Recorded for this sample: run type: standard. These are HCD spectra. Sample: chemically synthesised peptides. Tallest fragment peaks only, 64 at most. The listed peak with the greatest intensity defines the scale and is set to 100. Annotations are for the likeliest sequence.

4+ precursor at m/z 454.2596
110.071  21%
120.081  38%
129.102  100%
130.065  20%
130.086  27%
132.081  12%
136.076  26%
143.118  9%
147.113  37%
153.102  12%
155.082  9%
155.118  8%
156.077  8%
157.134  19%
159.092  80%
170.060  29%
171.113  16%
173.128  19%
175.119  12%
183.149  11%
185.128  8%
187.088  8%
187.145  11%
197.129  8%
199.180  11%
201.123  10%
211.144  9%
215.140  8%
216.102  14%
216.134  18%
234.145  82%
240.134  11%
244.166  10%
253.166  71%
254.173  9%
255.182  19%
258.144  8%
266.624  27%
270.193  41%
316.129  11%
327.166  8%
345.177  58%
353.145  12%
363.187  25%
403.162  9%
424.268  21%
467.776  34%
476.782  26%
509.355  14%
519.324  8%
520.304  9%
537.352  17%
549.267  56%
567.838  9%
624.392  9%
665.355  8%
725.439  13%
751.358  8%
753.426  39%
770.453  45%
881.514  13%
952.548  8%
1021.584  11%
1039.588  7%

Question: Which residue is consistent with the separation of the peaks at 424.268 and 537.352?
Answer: Spacing 113.084 -> leucine or isoleucine (L/I), residue mass 113.084.

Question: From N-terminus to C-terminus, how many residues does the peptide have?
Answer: Peptide length = 16 residues.

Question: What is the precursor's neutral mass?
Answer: 1813.009 Da, found by subtracting 1.00728 from the m/z and multiplying the difference by 4.

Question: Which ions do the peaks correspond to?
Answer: 147.113 y1+, 234.145 y2+, 363.187 y3+, 549.267 y4+, 270.193 b2+, 424.268 b4+, 537.352 b5+, 753.426 b7+, 881.514 b8+, 952.548 b9+, 476.782 b9++, 129.102 y1-H2O+, 130.086 y1-NH3+, 216.134 y2-H2O+, 345.177 y3-H2O+, 266.624 y4-NH3++, 253.166 b2-NH3+, 175.119 b3-H2O++, 467.776 b9-H2O++, 567.838 b11-H2O++, 509.355 a5+, 143.118 int. GL-CO, 155.082 int. PG, 157.134 int. AI-CO, 171.113 int. GL, 173.128 int. LS-CO, 185.128 int. AI, 201.123 int. LS, 240.134 int. EK-H2O, 258.144 int. EK, 316.129 int. WE, 403.162 int. WES, 159.092 imm(W)

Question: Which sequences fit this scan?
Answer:
1. LRPGLSEKAISIWESK (prob. 98%)

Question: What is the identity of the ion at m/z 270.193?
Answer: The peak at m/z 270.193 is assigned to b2+, which represents the first 2 residues (LR), charge 1+.